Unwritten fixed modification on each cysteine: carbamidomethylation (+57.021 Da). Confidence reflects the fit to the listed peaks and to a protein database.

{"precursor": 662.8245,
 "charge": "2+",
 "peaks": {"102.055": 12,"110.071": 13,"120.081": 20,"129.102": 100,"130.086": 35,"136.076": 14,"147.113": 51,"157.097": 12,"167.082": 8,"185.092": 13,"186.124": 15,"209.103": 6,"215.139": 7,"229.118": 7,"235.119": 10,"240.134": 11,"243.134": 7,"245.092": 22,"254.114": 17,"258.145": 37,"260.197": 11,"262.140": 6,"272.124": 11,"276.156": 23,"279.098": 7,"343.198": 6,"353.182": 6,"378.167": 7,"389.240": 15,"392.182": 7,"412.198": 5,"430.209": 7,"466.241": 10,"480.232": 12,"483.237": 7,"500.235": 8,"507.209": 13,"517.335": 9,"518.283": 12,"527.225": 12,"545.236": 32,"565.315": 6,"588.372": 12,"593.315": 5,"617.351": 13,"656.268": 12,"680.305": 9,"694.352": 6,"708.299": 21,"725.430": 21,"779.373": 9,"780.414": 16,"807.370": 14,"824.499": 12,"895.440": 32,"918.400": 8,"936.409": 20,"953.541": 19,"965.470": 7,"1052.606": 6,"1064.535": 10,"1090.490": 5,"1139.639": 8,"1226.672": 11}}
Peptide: [Acetyl]-W[Oxidation]KGYN[Deamidated]LN[Deamidated]EIK, 98%
Modifications: acetylation on the N-terminus, oxidation on W1, deamidation on N5 and deamidation on N7
Formula: C61H89N13O20
Calculated mass: 1323.6347 Da
Precursor error: -0.2 ppm
Explained intensity: 43%
Matched peaks:
129.10,y1-H2O
147.11,y1
130.09,y1-NH3
895.44,y7
245.09,b1
708.30,b5
936.41,b7
389.24,y3
136.08,Y immonium
507.21,internal-YN[Deamidated]LN[Deamidated]
617.35,y5
102.06,E immonium
260.20,y2
680.31,a5
918.40,b7-H2O
430.21,b3
392.18,internal-YN[Deamidated]L
412.20,b3-H2O

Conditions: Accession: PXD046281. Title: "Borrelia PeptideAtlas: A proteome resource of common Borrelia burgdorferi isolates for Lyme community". This sample is of Borreliella burgdorferi origin. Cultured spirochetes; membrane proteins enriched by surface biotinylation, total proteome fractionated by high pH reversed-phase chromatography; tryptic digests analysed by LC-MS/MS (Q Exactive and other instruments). Sample details: run type: fraction series; strain: B31-5A4; extract: total proteome, high pH reversed-phase fractionation; fraction: fraction 8.